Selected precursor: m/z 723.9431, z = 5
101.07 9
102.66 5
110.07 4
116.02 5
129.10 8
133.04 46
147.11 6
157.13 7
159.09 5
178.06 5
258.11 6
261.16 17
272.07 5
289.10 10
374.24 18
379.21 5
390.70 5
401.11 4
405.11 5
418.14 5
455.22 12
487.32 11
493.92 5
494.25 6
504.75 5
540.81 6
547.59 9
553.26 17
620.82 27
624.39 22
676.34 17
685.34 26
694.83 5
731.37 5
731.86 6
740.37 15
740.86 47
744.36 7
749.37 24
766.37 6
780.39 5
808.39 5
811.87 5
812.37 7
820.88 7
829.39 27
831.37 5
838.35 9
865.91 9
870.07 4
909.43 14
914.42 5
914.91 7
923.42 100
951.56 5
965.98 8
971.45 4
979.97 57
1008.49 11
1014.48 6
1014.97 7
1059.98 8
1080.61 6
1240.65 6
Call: ALGHC(+57.02)LQEVWGHVGADDLC(+57.02)QEC(+57.02)EDIVHILNK 99%
Modifications: carbamidomethylation on C5, carbamidomethylation on C19 and carbamidomethylation on C22 | Monoisotopic mass: 3614.6705 Da | Share of listed intensity explained: 86% | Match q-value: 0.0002 | From protein: Pulmonary surfactant-associated protein B (SFTPB, P07988) | Position in protein: 51-81 | Order taken from the database: A1-H4, C5-Q7, W10-H12, G14-A15, D24-V26
Fragment annotation:
- 923.42: b17(2+)
- 979.97: b18(2+)
- 740.86: y12-NH3(2+)
- 133.04: imm C(cam)
- 829.39: y13(2+)
- 620.82: y10(2+)
- 685.34: y11(2+)
- 749.37: y12(2+)
- 624.39: y5
- 374.24: y3
- 553.26: y13(3+)
- 676.34: y11-H2O(2+)
- 261.16: y2
- 740.37: y12-H2O(2+)
- 909.43: b8
- 455.22: b8(2+)
- 487.32: y4
- 1008.49: b9
- 289.10: int. C(+57.02)Q
- 865.91: b16(2+)
- 101.07: imm Q
- 1059.98: b19(2+)
- 129.10: y1-H2O
- 914.91: b17-NH3(2+)
- 157.13: a2
- 744.36: b13(2+)
- 820.88: y13-NH3(2+)
- 540.81: y9(2+)
- 147.11: y1
- 1240.65: y10
- 258.11: int. QE
- 1080.61: y9
- 780.39: b7
- 504.75: b9(2+)
- 951.56: y8
- 694.83: b12(2+)
- 808.39: b15(2+)
- 390.70: b7(2+)
- 159.09: imm W
- 379.21: b4
- 405.11: int. C(+57.02)ED
- 914.42: b17-H2O(2+)
- 971.45: b18-NH3(2+)
- 110.07: imm H
- 870.07: y22(3+)

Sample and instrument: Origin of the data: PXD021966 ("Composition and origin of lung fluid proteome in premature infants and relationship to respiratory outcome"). Sample source (organism): Homo sapiens. Digestion: trypsin. The fragmentation method was HCD, and the measurements were made on Q Exactive.